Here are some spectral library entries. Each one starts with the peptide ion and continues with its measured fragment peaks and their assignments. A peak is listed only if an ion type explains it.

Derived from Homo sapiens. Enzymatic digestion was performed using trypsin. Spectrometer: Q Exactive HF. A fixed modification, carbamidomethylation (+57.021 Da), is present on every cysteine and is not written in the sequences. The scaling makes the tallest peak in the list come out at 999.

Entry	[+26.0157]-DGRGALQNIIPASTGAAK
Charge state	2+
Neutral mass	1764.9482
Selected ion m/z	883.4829
• 129.102[262] (y1-H2O)
• 130.086[121] (y1-NH3)
• 147.113[200] (y1)
• 169.098[39] (internal-PA)
• 200.140[75] (y2-H2O)
• 218.150[273] (y2)
• 238.118[23] (internal-PAS-H2O)
• 256.131[34] (internal-PAS)
• 289.187[82] (y3)
• 346.209[171] (y4)
• 355.173[24] (b3)
• 395.168[31] (b4-NH3)
• 414.199[33] (internal-PASTG)
• 447.255[150] (y5)
• 466.206[34] (b5-NH3)
• 476.252[72] (b9^2)
• 483.237[23] (b5)
• 485.237[91] (internal-PASTGA)
• 534.290[174] (y6)
• 596.317[35] (b6)
• 684.368[67] (y8-H2O)
• 702.378[875] (y8)
• 724.376[65] (b7)
• 812.956[237] (y17^2)
• 815.462[110] (y9)
• 838.420[176] (b8)
• 874.471[29] (prec-H2O^2)
• 874.978[106] (prec-NH3^2)
• 923.511[189] (a9)
• 951.506[341] (b9)
• 1036.592[392] (a10)
• 1042.591[24] (y11)
• 1064.585[999] (b10)
• 1204.685[33] (a12)
• 1232.676[97] (b12)
• 1520.817[39] (a16)
• 1548.797[96] (b16)
• 1619.846[79] (b17)
$$$$
Estimated probability: 85%